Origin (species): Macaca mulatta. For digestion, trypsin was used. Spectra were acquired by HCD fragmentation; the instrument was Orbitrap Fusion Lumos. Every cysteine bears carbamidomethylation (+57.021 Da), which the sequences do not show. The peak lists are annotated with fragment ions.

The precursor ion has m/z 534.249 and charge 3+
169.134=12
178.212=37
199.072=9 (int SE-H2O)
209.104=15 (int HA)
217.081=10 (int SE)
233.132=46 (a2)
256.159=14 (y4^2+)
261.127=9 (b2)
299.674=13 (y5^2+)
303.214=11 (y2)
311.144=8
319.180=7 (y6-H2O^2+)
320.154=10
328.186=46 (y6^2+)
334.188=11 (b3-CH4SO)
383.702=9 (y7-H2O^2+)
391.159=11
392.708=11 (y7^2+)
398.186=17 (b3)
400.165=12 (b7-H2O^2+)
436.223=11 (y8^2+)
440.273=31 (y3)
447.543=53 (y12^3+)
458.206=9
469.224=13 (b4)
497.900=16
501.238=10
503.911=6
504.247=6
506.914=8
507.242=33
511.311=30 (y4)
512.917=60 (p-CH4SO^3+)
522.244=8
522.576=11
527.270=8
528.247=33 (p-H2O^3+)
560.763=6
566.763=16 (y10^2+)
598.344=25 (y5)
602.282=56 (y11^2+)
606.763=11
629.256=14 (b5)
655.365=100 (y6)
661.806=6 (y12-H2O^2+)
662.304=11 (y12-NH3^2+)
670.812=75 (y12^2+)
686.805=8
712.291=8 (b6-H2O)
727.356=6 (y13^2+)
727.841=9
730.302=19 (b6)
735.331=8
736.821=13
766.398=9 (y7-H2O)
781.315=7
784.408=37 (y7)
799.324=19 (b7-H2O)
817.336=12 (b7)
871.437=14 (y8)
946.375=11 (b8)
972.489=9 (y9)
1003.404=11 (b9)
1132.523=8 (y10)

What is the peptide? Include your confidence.
1. M(+15.99)LHACTSEGSAHRK, 0.99